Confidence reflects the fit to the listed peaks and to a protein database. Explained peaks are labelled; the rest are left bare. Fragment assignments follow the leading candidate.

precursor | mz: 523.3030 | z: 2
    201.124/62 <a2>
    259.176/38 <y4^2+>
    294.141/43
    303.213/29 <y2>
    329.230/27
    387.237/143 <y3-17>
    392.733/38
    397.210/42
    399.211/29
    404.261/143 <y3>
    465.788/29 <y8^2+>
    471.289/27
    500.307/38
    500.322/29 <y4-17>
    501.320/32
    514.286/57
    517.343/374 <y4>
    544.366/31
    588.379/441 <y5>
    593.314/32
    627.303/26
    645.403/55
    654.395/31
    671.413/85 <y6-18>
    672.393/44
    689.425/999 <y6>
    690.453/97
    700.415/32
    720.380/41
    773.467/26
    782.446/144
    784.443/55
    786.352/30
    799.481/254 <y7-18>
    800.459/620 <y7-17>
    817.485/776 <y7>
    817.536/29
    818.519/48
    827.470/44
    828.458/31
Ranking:
  DLQTALTKR (99%)
PTMs: none
Elemental formula: C44H80N14O15
Calculated monoisotopic mass: 1044.5928 Da
Error: -1.3 ppm
Bond coverage: 7 of 8
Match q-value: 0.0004
Protein match: Uronate isomerase (uxaC, Q8XAI7)
Taxon: Escherichia coli
Observed mass: 1044.591 Da
Peptide ends: one end was not made by the enzyme
Residues the ladder does not order: K8-R9

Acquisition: Organisms in this study: Saccharomyces cerevisiae and Escherichia coli str. K-12 substr. W3110. The sample: extract: newly synthesised protein eluate (amino acid-blocked streptavidin beads). Protease for the digest: trypsin. For these measurements the instrument was Bruker Daltonics timsTOF series.